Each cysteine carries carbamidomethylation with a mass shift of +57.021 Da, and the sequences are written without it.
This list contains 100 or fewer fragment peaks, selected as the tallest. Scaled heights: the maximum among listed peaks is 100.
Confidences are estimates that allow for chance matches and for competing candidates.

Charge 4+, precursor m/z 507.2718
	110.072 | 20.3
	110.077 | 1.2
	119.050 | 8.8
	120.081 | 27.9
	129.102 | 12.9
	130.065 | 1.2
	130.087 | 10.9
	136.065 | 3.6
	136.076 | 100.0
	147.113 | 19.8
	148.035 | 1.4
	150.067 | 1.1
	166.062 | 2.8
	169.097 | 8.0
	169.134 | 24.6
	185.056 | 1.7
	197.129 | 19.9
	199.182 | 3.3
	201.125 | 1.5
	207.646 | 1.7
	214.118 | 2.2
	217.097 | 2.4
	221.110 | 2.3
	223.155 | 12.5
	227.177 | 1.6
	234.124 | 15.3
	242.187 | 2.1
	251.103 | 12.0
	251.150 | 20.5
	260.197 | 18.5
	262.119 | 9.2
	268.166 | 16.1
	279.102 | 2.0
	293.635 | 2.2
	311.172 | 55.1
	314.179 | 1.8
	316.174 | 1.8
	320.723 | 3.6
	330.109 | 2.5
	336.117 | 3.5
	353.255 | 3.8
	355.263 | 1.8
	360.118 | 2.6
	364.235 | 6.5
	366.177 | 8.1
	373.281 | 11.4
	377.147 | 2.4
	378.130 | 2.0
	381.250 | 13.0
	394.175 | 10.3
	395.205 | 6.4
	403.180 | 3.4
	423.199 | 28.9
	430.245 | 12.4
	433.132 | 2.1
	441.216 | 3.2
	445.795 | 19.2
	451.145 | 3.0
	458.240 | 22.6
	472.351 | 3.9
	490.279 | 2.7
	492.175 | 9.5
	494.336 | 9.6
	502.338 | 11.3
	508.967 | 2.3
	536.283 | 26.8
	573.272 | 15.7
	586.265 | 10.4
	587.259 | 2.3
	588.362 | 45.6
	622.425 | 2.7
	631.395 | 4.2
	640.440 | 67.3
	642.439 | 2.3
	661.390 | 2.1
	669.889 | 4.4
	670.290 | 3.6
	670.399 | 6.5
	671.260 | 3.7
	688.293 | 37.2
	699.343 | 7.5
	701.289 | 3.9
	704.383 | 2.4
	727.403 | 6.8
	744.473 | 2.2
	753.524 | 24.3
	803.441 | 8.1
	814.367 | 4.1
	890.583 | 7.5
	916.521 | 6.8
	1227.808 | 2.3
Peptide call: PVNFDDYGDIHIPAVILK
Assignment confidence: confident, 99%
Not ruled out: nothing close
Modifications: none
Monoisotopic mass: 2025.0571 Da
Precursor mass error: +0.5 ppm
Backbone bonds with an ion: 14 of 17
From protein: Rho GTPase-activating protein 8 (ARHGAP8, P85298)
Annotated peaks: 110.072 is imm(H) | 120.081 is imm(F) | 129.102 is y1-H2O | 130.087 is y1-NH3 | 136.076 is imm(Y) | 147.113 is y1 | 169.097 is int PA | 169.134 is a2 | 197.129 is b2 | 199.182 is int IL-CO | 214.118 is int VN | 223.155 is int IH-CO | 227.177 is int IL | 234.124 is int NF-CO | 242.187 is y2-H2O | 251.150 is int IH | 260.197 is y2 | 262.119 is int NF | 268.166 is int PAV | 311.172 is b3 | 320.723 is y6²⁺ | 336.117 is int DYG | 364.235 is int IHI | 366.177 is int DIH | 373.281 is y3 | 377.147 is int NFD | 378.130 is int FDD | 381.250 is int IPAV | 423.199 is int GDIH | 430.245 is a4 | 441.216 is b4-NH3 | 445.795 is y8²⁺ | 451.145 is int DDYG | 458.240 is b4 | 472.351 is y4 | 492.175 is int NFDD | 494.336 is int PAVIL | 502.338 is y9²⁺ | 573.272 is b5 | 588.362 is y11²⁺ | 640.440 is y6 | 669.889 is y12²⁺ | 670.290 is b6-H2O | 688.293 is b6 | 727.403 is y13²⁺ | 753.524 is y7 | 890.583 is y8

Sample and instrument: This one is from Homo sapiens. Digestion: trypsin. Note that fragmentation was by HCD.